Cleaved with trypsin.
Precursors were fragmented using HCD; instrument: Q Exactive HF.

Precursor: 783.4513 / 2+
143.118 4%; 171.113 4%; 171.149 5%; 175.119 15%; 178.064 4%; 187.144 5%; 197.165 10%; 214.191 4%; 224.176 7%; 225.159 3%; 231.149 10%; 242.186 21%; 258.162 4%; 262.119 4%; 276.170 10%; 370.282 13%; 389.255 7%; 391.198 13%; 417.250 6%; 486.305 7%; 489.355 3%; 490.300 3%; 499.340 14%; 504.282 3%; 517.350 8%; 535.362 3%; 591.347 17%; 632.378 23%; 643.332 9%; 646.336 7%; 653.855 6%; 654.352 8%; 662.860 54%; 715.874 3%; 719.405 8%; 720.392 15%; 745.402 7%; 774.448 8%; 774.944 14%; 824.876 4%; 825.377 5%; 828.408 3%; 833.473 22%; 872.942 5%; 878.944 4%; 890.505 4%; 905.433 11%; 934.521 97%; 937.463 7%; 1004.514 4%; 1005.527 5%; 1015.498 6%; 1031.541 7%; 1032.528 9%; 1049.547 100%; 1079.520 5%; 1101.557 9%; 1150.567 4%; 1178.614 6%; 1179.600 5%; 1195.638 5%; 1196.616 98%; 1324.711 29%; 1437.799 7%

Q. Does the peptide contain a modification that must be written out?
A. Yes. Modification entry: deamidation on N5.

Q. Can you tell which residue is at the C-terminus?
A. Arginine (R).

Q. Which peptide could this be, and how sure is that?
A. KIKFN[Deamidated]TLETTLTR
Assignment confidence: 0.99
Other candidates: none in contention

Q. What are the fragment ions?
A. 175.119 = y1+, 214.191 = a2+, 224.176 = b2-H2O+, 225.159 = b2-NH3+, 242.186 = b2+, 276.170 = y2+, 370.282 = b3+, 389.255 = y3+, 391.198 = int. KFN[Deamidated], 489.355 = a4+, 490.300 = y4+, 499.340 = b4-H2O+, 504.282 = int. IKFN[Deamidated], 517.350 = b4+, 591.347 = y5+, 632.378 = b5+, 653.855 = y11-H2O++, 654.352 = y11-NH3++, 662.860 = y11++, 719.405 = y12++, 720.392 = y6+, 774.448 = prec-H2O++, 774.944 = prec-H2O++ isotope, 833.473 = y7+, 934.521 = y8+, 1031.541 = y9-H2O+, 1032.528 = y9-NH3+, 1049.547 = y9+, 1178.614 = y10-H2O+, 1179.600 = y10-NH3+, 1196.616 = y10+, 1324.711 = y11+, 1437.799 = y12+

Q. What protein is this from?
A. 12S seed storage protein CRC (CRC, Q96318), residues 496 to 508 (shared; other genes: 2).

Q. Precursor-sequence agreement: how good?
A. From the calculated m/z, 783.4485, an error of +3.6 ppm follows.

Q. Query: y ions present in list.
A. y1, y2, y3, y4, y5, y6, y7, y8, y9, y10, y11 and y12.